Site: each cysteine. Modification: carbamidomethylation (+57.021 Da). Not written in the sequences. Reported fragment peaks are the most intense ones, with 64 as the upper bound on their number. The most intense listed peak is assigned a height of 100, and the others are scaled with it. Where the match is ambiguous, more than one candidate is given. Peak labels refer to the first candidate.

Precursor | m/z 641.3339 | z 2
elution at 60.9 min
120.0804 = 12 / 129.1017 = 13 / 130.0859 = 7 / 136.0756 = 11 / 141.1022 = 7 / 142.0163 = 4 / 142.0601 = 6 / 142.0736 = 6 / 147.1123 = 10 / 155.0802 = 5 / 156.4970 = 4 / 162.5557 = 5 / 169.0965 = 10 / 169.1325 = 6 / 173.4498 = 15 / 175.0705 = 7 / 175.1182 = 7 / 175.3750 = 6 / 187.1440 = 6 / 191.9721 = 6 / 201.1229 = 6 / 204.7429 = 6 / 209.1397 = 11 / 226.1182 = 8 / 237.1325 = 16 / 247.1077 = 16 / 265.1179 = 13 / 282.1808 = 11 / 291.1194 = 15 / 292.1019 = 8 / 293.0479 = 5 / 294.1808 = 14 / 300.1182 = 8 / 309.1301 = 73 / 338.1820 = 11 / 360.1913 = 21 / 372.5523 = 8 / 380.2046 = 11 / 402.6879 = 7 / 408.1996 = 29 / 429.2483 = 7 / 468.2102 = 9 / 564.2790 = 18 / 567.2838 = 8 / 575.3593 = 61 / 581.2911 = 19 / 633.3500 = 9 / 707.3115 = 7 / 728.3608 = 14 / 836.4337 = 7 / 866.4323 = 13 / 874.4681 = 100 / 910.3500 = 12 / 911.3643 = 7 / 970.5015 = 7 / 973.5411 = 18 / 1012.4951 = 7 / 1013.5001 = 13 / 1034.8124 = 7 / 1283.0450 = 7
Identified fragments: imm(F) (120.08); y1-H2O (129.10); y1-NH3 (130.09); internal PA-CO (141.10); y1 (147.11); internal PA (169.10); internal PAL (282.18); b3-H2O (291.12); b3-NH3 (292.10); y2 (294.18); internal PSD (300.12); b3 (309.13); y7-H2O 2+ (380.20); b8 2+ (402.69); b4 (408.20); internal PALF (429.25); internal PSDPA (468.21); y5 (575.36); internal PSDPAL (581.29); b7 (707.31); y8 (874.47); y9 (973.54)
Leading candidate: NGHVPSDPALFK
Confidence: 99%
PTMs: none | Monoisotopic mass: 1280.6513 Da | Mass error: +1.5 ppm | Cleavages seen: 6 of 11 | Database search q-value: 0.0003 | Protein's organism: Homo sapiens

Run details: Source species: Homo sapiens. Experimental condition: strain: HEK293T; material: cells; genotype: 3x-FLAG empty vector; treatment: anti-FLAG pull-down; extract: anti-FLAG immunoprecipitation. Proteins were subjected to digestion with trypsin. MS instrument: Orbitrap Fusion | fragmentation: HCD.